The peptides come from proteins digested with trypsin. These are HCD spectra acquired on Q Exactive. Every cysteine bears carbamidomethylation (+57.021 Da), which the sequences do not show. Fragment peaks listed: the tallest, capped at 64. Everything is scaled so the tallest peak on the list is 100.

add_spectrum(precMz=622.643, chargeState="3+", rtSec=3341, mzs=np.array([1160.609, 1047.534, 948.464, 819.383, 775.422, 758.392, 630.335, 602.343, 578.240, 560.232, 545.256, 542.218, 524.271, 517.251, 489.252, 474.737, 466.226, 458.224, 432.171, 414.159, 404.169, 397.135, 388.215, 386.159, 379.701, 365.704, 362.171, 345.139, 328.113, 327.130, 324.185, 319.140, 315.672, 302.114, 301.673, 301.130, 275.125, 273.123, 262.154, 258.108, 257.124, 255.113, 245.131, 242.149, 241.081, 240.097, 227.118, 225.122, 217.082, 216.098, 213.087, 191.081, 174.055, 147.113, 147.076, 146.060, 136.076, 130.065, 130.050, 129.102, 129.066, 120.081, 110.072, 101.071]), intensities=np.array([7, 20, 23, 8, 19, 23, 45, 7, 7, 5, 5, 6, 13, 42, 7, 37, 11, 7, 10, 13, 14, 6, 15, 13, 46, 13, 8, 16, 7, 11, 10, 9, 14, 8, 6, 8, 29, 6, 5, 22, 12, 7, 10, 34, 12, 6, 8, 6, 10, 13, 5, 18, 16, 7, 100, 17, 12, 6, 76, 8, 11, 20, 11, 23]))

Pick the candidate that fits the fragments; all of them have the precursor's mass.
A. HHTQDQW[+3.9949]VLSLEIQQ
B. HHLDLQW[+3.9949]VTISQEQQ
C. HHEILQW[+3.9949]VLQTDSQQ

Choice C (HHEILQW[+3.9949]VLQTDSQQ). A count of matched b and y ions gives 4 for A, 3 for B and 16 for C.

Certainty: fairly high, 90%
Interpreted peaks:
* 101.071 = Imm-Q
* 110.072 = Imm-H
* 129.066 = y1-H2O
* 130.050 = y1-NH3
* 147.076 = y1
* 216.098 = internal SQ
* 217.082 = internal TD
* 242.149 = internal LQ
* 257.124 = y2-H2O
* 258.108 = y2-NH3
* 275.125 = b2
* 315.672 = b5^2+
* 319.140 = internal QW[+3.9949]
* 345.139 = y3-NH3
* 362.171 = y3
* 379.701 = b6^2+
* 386.159 = b3-H2O
* 404.169 = b3
* 432.171 = internal QTDS
* 458.224 = internal LQTD
* 466.226 = b7-NH3^2+
* 474.737 = b7^2+
* 517.251 = b4
* 524.271 = b8^2+
* 560.232 = y5-H2O
* 578.240 = y5
* 602.343 = a5
* 630.335 = b5
* 758.392 = b6
* 819.383 = y7
* 948.464 = b7
* 1047.534 = b8
* 1160.609 = b9